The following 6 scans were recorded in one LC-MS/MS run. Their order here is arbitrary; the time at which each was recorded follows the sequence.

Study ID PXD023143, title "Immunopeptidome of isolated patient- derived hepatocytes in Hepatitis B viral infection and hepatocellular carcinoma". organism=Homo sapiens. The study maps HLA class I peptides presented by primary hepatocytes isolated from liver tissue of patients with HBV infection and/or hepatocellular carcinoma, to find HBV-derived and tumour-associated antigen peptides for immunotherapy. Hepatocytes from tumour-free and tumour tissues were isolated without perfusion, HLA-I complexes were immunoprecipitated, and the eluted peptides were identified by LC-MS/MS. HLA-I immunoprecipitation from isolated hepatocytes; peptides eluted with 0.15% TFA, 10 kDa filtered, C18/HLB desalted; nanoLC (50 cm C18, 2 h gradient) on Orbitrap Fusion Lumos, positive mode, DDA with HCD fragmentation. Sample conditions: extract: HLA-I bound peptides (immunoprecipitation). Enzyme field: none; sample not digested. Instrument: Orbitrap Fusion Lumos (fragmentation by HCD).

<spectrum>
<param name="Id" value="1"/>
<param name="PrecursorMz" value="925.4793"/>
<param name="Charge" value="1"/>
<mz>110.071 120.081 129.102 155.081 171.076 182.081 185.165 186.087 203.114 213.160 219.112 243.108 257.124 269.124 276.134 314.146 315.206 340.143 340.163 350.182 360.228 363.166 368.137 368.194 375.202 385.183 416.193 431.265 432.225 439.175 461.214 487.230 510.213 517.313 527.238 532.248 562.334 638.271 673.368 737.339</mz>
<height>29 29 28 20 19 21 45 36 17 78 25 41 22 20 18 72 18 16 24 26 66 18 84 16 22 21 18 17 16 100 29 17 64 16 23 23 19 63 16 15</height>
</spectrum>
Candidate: VIFAGGQAY - 0.99
Matched peaks:
immonium F 120.081
y1 182.081
a2 185.165
int. AGG 186.087
b2 213.160
int. GGQ 243.108
int. GQA 257.124
int. FAG 276.134
int. AGGQ 314.146
b3 360.228
y3-H2O 363.166
b4 431.265
b7 673.368
Elution time: 67.5 minutes

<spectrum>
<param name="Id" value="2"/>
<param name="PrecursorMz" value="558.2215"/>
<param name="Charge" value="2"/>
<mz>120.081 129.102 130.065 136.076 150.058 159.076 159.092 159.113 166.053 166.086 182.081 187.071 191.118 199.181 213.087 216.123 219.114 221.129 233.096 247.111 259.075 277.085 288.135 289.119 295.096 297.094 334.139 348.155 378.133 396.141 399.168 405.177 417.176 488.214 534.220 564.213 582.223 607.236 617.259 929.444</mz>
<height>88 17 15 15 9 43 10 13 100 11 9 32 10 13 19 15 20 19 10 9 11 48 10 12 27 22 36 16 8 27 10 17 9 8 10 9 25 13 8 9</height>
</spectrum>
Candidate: DAFAEWTEM[Oxidation] - 0.99
Matched peaks:
immonium F 120.081
a2 159.076
immonium W 159.092
y1 166.053
b2 187.071
int. AF-CO 191.118
int. AF 219.114
y2-H2O 277.085
int. WT 288.135
y2 295.096
b3 334.139
int. FAE 348.155
y3-H2O 378.133
y3 396.141
int. EWT-H2O 399.168
b4 405.177
int. EWT 417.176
int. AEWT 488.214
b5 534.220
y4-H2O 564.213
y4 582.223
Elution time: 75.8 minutes

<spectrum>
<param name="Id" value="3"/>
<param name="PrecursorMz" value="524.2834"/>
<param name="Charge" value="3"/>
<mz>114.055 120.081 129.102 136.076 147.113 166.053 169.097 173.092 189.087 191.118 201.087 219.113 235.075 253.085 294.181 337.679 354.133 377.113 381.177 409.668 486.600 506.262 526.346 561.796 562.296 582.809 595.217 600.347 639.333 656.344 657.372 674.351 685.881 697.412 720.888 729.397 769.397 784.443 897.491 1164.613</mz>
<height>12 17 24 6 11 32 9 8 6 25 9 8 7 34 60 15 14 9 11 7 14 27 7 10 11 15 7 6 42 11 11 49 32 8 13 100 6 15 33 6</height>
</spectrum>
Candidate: [Acetyl]-ASGNARIGKPAPDFK - 0.99
Matched peaks:
b1 114.055
immonium F 120.081
y1-H2O 129.102
y1 147.113
int. PA 169.097
a2 173.092
b2 201.087
y2 294.181
y6^2 337.679
int. PAPD 381.177
y14^3 486.600
y4 506.262
y11^2 600.347
b13^2 639.333
y6-H2O 656.344
y12^2 657.372
y6 674.351
y13^2 685.881
y14-NH3^2 720.888
y14^2 729.397
b8 769.397
y7-H2O 784.443
b9 897.491
Elution time: 44.2 minutes

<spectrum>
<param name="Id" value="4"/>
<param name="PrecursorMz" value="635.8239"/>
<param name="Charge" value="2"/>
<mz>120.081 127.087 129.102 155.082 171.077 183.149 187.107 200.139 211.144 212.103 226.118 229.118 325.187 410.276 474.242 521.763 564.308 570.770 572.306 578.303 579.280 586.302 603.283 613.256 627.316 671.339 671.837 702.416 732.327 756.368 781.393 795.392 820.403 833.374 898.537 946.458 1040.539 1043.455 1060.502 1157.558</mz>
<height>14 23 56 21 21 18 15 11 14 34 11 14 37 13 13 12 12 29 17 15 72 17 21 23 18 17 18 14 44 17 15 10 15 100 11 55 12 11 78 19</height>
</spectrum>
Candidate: LPNLTEEQRNG - 0.99
Matched peaks:
a2 183.149
b2 211.144
int. PN 212.103
b3 325.187
y4 474.242
y10-NH3^2 570.770
y10^2 579.280
y5 603.283
y6 732.327
y7 833.374
y8 946.458
y9 1060.502
y10 1157.558
Elution time: 47.3 minutes

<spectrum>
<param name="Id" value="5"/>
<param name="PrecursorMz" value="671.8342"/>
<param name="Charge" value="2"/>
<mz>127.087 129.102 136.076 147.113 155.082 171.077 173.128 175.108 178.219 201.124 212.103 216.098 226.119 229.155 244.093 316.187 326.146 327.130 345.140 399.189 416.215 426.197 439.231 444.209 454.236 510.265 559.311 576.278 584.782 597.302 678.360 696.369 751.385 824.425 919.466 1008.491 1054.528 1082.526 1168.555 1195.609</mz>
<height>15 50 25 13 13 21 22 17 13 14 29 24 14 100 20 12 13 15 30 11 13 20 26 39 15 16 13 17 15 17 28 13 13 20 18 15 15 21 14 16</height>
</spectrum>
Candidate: NPNIASVQTNEVG - 0.99
Matched peaks:
y2 175.108
b2 212.103
b3 326.146
int. TNE-H2O 327.130
int. TNE 345.140
int. SVQT 416.215
b4 439.231
int. TNEV 444.209
b5 510.265
b6 597.302
b7-H2O 678.360
b7 696.369
b8 824.425
b11 1168.555
Elution time: 53.6 minutes

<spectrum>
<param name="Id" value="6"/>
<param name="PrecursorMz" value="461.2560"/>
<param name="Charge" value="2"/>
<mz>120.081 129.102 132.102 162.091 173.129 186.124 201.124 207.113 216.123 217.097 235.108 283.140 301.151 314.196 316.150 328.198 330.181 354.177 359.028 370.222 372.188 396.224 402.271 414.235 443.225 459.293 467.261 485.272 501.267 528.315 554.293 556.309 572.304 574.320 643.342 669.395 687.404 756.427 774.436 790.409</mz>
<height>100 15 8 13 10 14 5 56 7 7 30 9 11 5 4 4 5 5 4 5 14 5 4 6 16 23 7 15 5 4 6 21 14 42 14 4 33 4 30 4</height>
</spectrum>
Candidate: FSLDGKAAL - 0.99
Matched peaks:
immonium F 120.081
y1 132.102
int. SL-CO 173.129
int. GK 186.124
int. SL 201.124
a2 207.113
b2-H2O 217.097
b2 235.108
int. DGK 301.151
int. SLD 316.150
int. GKAA 328.198
b3-H2O 330.181
int. DGKA 372.188
y4 402.271
int. LDGK 414.235
y5 459.293
y6-H2O 556.309
y6 574.320
y7-H2O 669.395
y7 687.404
y8-H2O 756.427
y8 774.436
b8 790.409
Elution time: 65.2 minutes